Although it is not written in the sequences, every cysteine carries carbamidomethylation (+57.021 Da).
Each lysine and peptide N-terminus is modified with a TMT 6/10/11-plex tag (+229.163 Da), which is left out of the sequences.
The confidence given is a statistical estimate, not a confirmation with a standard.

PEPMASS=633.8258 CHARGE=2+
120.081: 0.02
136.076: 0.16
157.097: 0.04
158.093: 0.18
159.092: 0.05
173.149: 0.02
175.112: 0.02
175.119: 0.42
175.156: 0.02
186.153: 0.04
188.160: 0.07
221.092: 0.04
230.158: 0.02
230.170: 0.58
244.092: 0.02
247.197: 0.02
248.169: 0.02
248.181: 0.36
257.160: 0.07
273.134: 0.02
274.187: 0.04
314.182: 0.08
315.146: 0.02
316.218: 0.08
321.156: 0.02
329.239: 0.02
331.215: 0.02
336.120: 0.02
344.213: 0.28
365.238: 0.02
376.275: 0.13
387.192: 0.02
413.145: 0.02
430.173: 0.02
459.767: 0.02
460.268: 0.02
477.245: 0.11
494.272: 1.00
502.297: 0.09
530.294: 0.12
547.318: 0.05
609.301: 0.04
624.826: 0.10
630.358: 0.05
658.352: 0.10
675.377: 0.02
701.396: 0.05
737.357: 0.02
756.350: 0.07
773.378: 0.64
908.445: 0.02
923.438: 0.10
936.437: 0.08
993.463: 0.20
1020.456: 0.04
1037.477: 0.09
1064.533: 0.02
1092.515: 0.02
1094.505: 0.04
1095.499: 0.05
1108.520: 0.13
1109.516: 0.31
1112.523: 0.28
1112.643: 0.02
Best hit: NWQDYGVR
How sure: confident, 99%
PTMs: only the fixed ones
Precursor mass error: +1.2 ppm
Explained intensity: 70%
Cleavages seen: 7 of 7
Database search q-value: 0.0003
Protein's organism: Homo sapiens
Observed mass: 1265.637 Da
Ion assignments: y1 175.119, y2 274.187, y4 494.272, y5 609.301, y6 737.357, y7 923.438, b1 344.213, b2 530.294, b3 658.352, b4 773.378, b5 936.437, b6 993.463, y1-NH3 158.093, y2-NH3 257.160, y3-NH3 314.182, y4-NH3 477.245, b4-NH3 756.350, a1 316.218, a2 502.297, a3 630.358, a5 908.445, precursor-H2O^2 624.826, internal-GV 157.097, internal-YG 221.092, internal-QD 244.092, internal-WQ 315.146, internal-DYG 336.120, internal-WQD 430.173, Imm-Y 136.076, Imm-W 159.092, intact tag 230.170

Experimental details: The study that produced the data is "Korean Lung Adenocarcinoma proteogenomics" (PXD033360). The sample was obtained from Homo sapiens. Conditions of this sample: material: lung tissue; clinical group: never-smoker lung adenocarcinoma without EGFR or ALK alteration; extract: tryptic peptides, high-pH reversed-phase fraction, global proteome; fraction: 18. The protein sample was treated with trypsin for digestion. The mass spectrometer used was Q Exactive, with HCD as the fragmentation method.